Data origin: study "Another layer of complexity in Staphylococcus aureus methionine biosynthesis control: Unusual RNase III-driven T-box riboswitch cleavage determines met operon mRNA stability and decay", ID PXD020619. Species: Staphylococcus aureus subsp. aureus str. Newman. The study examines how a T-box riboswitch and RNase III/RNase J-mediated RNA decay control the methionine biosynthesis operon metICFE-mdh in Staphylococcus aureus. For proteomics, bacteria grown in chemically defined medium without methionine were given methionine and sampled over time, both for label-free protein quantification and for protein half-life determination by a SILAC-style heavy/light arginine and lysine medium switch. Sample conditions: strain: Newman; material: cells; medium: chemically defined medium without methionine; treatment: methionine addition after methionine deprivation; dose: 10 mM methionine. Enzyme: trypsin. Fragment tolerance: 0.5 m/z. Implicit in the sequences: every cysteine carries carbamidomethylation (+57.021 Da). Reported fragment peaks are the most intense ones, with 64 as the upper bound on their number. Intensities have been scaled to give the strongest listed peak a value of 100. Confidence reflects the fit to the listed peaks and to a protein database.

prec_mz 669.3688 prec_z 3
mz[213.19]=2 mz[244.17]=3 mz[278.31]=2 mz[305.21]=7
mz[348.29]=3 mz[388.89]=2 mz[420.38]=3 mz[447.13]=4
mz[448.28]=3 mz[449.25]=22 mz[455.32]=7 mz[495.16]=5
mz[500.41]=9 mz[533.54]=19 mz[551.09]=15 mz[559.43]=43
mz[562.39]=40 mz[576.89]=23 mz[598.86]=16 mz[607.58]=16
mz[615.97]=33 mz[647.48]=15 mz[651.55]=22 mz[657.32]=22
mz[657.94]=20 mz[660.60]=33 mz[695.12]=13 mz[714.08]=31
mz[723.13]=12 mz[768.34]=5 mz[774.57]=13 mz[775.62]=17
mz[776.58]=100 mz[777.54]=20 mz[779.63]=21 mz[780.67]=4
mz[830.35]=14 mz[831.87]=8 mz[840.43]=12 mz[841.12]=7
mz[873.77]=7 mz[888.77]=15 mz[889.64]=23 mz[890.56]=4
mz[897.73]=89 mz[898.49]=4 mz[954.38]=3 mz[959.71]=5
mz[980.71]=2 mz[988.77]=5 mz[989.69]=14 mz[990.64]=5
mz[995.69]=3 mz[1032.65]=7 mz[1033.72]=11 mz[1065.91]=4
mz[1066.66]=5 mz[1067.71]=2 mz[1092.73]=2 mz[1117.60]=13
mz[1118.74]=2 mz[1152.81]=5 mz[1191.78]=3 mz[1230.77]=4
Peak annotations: y7+ 776.58; y15++ 897.73; b9++ 559.43; y5+ 562.39; b10++ 615.97; b12-H2O++ 714.08; y8+ 889.64; y4+ 449.25; b13++ 779.63; y7+ M+1 777.54; y15+++ 598.86; y15-H2O++ 888.77; b8+ 989.69; b14++ 830.35; b9+ 1117.60; y12++ 695.12; y14++ 840.43; b12++ 723.13; y9-H2O++ 500.41; b4+ 455.32; b8+ M+1 990.64; b10+ 1230.77; y8+ M+1 890.56; y16++ 954.38; y3+ 348.29; b2+ 213.19; b9+ M+1 1118.74
Likeliest peptide: VLNQYKDQQITILTNSK
How sure: 0.99
Not ruled out: none close
PTMs: none | Precursor error: +0.1 ppm | Share of listed intensity explained: 63% | Bonds covered: 11 of 16 | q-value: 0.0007 | Precursor neutral mass: 2005.085 Da | Stretches of unproven order: K6-Q8, T11-I12, N15-K17